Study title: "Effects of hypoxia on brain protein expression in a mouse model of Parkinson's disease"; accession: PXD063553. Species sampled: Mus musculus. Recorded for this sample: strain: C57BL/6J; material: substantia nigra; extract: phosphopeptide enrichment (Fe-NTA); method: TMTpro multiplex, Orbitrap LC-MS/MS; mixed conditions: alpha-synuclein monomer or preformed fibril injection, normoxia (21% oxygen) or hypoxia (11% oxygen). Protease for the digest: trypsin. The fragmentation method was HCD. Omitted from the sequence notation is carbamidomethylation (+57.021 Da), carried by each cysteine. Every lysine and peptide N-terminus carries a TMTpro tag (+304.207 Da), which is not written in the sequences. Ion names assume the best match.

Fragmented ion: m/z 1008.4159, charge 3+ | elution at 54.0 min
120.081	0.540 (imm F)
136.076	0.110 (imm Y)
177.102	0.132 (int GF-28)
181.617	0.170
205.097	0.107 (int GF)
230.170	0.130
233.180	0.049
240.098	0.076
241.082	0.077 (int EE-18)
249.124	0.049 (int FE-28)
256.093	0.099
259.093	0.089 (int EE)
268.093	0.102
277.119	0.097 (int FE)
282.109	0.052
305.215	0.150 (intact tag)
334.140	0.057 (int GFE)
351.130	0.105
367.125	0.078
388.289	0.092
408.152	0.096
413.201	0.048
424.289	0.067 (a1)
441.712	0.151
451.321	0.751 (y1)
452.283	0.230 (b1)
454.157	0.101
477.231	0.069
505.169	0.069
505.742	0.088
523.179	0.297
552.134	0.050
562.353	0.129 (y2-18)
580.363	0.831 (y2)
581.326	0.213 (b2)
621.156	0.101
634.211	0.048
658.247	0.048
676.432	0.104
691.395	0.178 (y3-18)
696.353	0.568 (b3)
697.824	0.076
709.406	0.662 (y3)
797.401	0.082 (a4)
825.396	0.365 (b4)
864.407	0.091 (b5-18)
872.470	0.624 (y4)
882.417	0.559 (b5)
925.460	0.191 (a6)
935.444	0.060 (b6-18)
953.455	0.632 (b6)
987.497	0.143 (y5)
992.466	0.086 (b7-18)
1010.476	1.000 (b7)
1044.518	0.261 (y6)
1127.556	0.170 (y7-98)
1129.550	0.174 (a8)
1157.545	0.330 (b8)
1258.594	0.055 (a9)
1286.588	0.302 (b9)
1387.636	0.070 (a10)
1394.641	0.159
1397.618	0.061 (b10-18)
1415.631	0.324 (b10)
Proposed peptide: FEDEGAGFEESS[+79.9663]ET[+79.9663]GDYEEK
Probability correct: 0.55
Also possible: FEDEGAGFEES[+79.9663]SET[+79.9663]GDYEEK 0.35; FEDEGAGFEES[+79.9663]S[+79.9663]ETGDYEEK 0.05
Same sequence; the site is what is uncertain.
Organism: Mus musculus
Neutral mass: 3022.226 Da